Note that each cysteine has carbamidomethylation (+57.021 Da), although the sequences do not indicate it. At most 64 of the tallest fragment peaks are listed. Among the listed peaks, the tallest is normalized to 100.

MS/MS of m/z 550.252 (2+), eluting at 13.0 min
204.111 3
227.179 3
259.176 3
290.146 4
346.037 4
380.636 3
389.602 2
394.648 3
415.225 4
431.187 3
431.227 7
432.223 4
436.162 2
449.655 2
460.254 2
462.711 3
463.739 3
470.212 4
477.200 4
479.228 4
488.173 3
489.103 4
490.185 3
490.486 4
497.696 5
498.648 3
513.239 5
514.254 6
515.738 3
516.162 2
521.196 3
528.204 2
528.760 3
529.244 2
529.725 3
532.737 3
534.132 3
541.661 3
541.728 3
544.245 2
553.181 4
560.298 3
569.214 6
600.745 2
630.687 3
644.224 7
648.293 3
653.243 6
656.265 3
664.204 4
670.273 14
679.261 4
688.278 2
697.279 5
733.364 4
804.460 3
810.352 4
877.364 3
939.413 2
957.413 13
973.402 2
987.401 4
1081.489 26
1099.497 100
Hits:
#1 AAFLQDPGEK + an aluminium ion in place of three protons (+23.958 Da) (site open) 0.90
Species: Akkermansia muciniphila
Neutral mass: 1098.489 Da
Assigned peaks:
b3 290.146
y8-H2O++ 470.212
b5-NH3 514.254
p-NH3++ 541.728
y5 569.214
b6-NH3 653.243
b6 670.273
y6-H2O 679.261
y6 697.279
y7 810.352
y8-H2O 939.413
y8 957.413
p 1099.497

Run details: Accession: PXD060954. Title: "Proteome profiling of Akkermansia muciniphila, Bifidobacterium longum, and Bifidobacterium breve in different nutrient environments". organism=Akkermansia muciniphila ATCC BAA-835. Sample conditions: strain: ATCC BAA-835; treatment: monoculture; medium: BHI base medium; material: cell pellet; time: 24 h. Cleaved with trypsin. The mass spectrometer was timsTOF Pro.